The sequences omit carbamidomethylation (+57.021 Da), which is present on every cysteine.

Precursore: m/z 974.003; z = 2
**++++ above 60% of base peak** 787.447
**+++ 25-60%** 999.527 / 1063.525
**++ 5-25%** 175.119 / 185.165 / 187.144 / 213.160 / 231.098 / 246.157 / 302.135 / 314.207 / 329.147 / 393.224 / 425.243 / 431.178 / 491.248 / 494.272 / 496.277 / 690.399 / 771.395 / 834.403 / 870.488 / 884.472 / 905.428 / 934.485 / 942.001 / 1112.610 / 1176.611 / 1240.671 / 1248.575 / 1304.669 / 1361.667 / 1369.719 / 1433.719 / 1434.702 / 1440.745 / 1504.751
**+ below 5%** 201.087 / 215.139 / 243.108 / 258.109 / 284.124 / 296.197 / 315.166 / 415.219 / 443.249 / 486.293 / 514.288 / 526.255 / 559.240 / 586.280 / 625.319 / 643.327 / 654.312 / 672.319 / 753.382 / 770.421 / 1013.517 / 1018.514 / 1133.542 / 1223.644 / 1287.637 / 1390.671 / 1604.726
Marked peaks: 787.447 -> y(7), 1063.525 -> y(9), 999.527 -> y(9)-CH4SO, 934.485 -> y(8), 1112.610 -> y(10)-CH4SO, 1176.611 -> y(10), 494.272 -> y(4), 302.135 -> internal TEA, 1304.669 -> y(11), 231.098 -> internal TE, 870.488 -> y(8)-CH4SO, 185.165 -> a(2), 1240.671 -> y(11)-CH4SO, 1433.719 -> y(12), 1369.719 -> y(12)-CH4SO, 213.160 -> b(2), 771.395 -> b(7), 942.001 -> parent-CH4SO++, 1440.745 -> y(13)-CH4SO, 690.399 -> y(6), 431.178 -> internal TEAE, 1504.751 -> y(13), 329.147 -> internal AEQ, 393.224 -> y(3), 496.277 -> b(5)-H2O, 175.119 -> y(1), 884.472 -> b(8), 314.207 -> b(3), 425.243 -> b(4)-H2O, 246.157 -> y(2), 753.382 -> b(7)-H2O, 625.319 -> b(6)-H2O, 296.197 -> b(3)-H2O, 514.288 -> b(5), 643.327 -> b(6), 770.421 -> y(7)-NH3, 201.087 -> internal EA, 258.109 -> internal EQ, 486.293 -> a(5), 443.249 -> b(4), 1013.517 -> b(9), 1287.637 -> y(11)-NH3, 284.124 -> internal TEA-H2O
Interpretation: LVTEAEQIEM(+15.99)PPVTFAR
Conf.: secure
Other possibilities: none found
PTMs: oxidation on M10; Molecular formula: C86H139N21O28S; Calculated mass: 1945.9819 Da; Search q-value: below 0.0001; Protein match: GEO09602p1 (BcDNA:RH34302, Q9VDL5); Taxon: Drosophila melanogaster; Observed mass: 1945.991 Da; Order taken from the database: L1-V2, P12-V13

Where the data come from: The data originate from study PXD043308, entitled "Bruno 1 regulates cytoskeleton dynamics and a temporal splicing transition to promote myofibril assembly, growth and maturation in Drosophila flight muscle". Organism of origin: Drosophila melanogaster. Recorded for this sample: material: flight muscle. Proteins were subjected to digestion with trypsin. Mass spectrometer Q Exactive HF, fragmentation HCD.